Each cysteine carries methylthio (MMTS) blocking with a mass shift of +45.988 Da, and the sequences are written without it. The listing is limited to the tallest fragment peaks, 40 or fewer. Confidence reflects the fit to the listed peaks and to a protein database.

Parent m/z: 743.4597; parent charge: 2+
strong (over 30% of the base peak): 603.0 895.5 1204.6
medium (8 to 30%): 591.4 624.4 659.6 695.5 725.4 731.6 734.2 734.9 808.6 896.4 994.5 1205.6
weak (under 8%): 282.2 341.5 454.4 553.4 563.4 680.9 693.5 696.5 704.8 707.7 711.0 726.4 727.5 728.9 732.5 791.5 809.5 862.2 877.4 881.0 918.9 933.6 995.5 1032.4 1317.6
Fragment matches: 454.4 (y4) | 553.4 (y5 +V) | 624.4 (y6 +A) | 695.5 (y7 +A) | 808.6 (y8 +L) | 895.5 (y9 +S) | 994.5 (y10 +V) | 1204.6 (y12 +PL) | 603.0 (y12^2+) | 659.6 (y13^2+ +L) | 282.2 (b3 +APL) | 591.4 (b6 +PLV) | 933.6 (b10) | 1032.4 (b11 +V) | 877.4 (y9-H2O) | 563.4 (a6) | 734.2 (prec-H2O^2+) | 696.5 (y7 isotope) | 896.4 (y9 isotope) | 995.5 (y10 isotope) | 1205.6 (y12 isotope)
Plausible peptides:
1) APLPLVSLAAVLGHK [secure]
Chemical formula: C70H120N18O17 | Precursor error: -2.0 ppm | Backbone bonds with an ion: 9 of 14 | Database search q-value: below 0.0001 | Protein: Voltage-dependent anion-selective channel (BEMITA_LOCUS10829, A0A9P0G139)

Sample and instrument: The sample comes from Bemisia tabaci. Conditions of this sample: material: whole adult insects; medium: cotton seedlings. Proteolytic enzyme: trypsin. The mass spectrometer was LTQ Orbitrap Velos. Fragment masses are of low resolution, good to about 0.5 m/z.